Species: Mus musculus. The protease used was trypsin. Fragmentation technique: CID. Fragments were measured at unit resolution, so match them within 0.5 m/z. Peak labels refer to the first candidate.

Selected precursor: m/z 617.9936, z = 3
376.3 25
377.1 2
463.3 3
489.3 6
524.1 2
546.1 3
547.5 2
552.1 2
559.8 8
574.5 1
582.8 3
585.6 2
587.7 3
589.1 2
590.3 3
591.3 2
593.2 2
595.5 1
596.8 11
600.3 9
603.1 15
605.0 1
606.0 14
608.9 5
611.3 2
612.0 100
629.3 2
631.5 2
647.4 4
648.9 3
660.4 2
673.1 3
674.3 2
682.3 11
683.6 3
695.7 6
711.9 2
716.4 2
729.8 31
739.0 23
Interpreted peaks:
| m/z | ion |
|---|---|
| 376.3 | y1+ |
| 489.3 | y2+ |
| 590.3 | y3+ |
| 647.4 | y4+ |
| 559.8 | b7++ |
| 603.1 | b8++ |
| 682.3 | b10++ |
| 739.0 | b11++ |
| 629.3 | y4-H2O+ |
| 729.8 | b11-H2O++ |
| 612.0 | parent-H2O+++ |
Top candidate: (tmt)-WQC(cam)VEDASGTLK(tmt)
Estimated confidence: good, 90%
Molecular formula: C75[13C]8H132N18[15N]2O25S | Monoisotopic mass: 1850.9602 Da | Share of listed intensity explained: 70% | Protein match: Extracellular sulfatase Sulf-2 (Sulf2, Q8CFG0) | Measured neutral mass: 1850.959 Da | Order not shown by the fragments: W1-A7